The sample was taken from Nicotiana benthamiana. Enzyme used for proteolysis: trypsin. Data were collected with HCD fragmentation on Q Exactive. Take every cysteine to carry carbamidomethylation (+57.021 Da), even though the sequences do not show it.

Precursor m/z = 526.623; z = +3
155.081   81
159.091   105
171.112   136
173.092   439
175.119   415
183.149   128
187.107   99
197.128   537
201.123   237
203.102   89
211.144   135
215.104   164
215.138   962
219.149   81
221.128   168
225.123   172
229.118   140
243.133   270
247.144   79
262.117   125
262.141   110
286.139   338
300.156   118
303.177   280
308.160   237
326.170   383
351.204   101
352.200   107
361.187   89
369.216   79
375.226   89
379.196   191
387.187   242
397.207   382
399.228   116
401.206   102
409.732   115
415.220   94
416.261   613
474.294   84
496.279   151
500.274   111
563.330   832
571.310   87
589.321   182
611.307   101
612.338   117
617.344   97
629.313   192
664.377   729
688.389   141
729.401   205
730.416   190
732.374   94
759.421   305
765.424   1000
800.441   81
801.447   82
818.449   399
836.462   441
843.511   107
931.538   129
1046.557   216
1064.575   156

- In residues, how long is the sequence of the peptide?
  The peptide is 14 residues long.

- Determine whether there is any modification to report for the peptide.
  No.

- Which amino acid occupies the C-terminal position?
  Arginine (R).

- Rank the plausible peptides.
  EITAVDLATTFLQR
Assignment confidence: very high
Close rivals: none

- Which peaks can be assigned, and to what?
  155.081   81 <TA-H2O internal>
159.091   105 <?>
171.112   136 <AV internal>
173.092   439 <TA internal>
175.119   415 <y1>
183.149   128 <?>
187.107   99 <VD-CO internal>
197.128   537 <?>
201.123   237 <DL-CO internal>
203.102   89 <TT internal>
211.144   135 <?>
215.104   164 <VD internal>
215.138   962 <a2>
219.149   81 <?>
221.128   168 <?>
225.123   172 <b2-H2O>
229.118   140 <DL internal>
243.133   270 <b2>
247.144   79 <?>
262.117   125 <?>
262.141   110 <?>
286.139   338 <AVD internal>
300.156   118 <DLA internal>
303.177   280 <y2>
308.160   237 <?>
326.170   383 <b3-H2O>
351.204   101 <?>
352.200   107 <?>
361.187   89 <?>
369.216   79 <?>
375.226   89 <?>
379.196   191 <?>
387.187   242 <TAVD internal>
397.207   382 <b4-H2O>
399.228   116 <?>
401.206   102 <DLAT internal>
409.732   115 <y7-H2O++>
415.220   94 <b4>
416.261   613 <y3>
474.294   84 <?>
496.279   151 <b5-H2O>
500.274   111 <?>
563.330   832 <y4>
571.310   87 <?>
589.321   182 <?>
611.307   101 <b6-H2O>
612.338   117 <?>
617.344   97 <?>
629.313   192 <b6>
664.377   729 <y5>
688.389   141 <?>
729.401   205 <?>
730.416   190 <?>
732.374   94 <?>
759.421   305 <?>
765.424   1000 <y6>
800.441   81 <?>
801.447   82 <?>
818.449   399 <y7-H2O>
836.462   441 <y7>
843.511   107 <?>
931.538   129 <y8-H2O>
1046.557   216 <y9-H2O>
1064.575   156 <y9>
Probable second peptide in the scan: EIVFNFAAVDVLDK/3 at m/z 527.28, with 262.141 -> y2, 375.226 -> y3, 474.294 -> y4, 589.321 -> y5, 688.389 -> y6, 759.421 -> y7